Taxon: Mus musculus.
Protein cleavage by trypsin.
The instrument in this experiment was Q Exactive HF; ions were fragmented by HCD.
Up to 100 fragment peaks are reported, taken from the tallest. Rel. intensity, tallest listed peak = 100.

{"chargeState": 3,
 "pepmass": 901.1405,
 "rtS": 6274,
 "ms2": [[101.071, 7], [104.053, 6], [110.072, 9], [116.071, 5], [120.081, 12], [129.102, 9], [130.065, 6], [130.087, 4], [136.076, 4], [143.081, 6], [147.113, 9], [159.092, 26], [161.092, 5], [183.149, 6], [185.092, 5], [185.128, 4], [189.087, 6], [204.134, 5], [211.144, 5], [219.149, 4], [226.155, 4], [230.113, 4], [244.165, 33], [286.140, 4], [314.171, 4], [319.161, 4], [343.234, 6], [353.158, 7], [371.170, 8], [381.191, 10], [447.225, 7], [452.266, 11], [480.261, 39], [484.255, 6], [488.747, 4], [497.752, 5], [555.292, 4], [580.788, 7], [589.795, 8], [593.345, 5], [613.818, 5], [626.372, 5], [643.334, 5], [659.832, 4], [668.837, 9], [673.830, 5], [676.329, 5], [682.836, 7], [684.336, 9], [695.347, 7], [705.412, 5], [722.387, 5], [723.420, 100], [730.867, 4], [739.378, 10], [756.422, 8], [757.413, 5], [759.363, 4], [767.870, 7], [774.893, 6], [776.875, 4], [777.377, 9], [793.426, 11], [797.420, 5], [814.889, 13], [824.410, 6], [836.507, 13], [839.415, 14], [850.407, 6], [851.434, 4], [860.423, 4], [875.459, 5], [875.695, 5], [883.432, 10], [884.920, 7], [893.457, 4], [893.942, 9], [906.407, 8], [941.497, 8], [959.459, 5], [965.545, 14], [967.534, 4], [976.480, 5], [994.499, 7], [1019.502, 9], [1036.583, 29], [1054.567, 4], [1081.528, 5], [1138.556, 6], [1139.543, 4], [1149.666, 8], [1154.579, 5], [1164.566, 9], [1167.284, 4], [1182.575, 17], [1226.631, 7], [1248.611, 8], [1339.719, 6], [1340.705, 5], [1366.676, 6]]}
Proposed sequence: STPPTRNEPTTPSWLAEIPPWVPK - secure, 99%
Intensity explained: 51%
From protein: Microtubule-associated protein 1A (Map1a, Q9QYR6)
Location: 1796-1819
Protein's organism: Mus musculus
Measured neutral mass: 2700.400 Da
Assignments: y(1)-H2O 129.10 | y(1)-NH3 130.09 | y(1) 147.11 | imm. W 159.09 | a(2) 161.09 | b(2) 189.09 | y(2)-H2O 226.16 | y(2) 244.17 | b(3) 286.14 | int(LAE) 314.17 | y(3) 343.23 | int(PSW-H2O) 353.16 | int(PSW) 371.17 | int(PPW) 381.19 | int(PPWV) 480.26 | int(PSWL) 484.26 | int(PSWLA) 555.29 | y(5) 626.37 | int(PSWLAE) 684.34 | int(PPTRNE) 695.35 | y(6) 723.42 | b(14)-H2O++ 767.87 | b(14)++ 776.88 | b(15)-H2O++ 824.41 | y(7) 836.51 | b(16)-NH3++ 860.42 | b(8) 883.43 | y(8) 965.55 | y(9) 1036.58 | b(10) 1081.53 | y(10) 1149.67 | a(11) 1154.58 | b(11)-H2O 1164.57 | b(11) 1182.58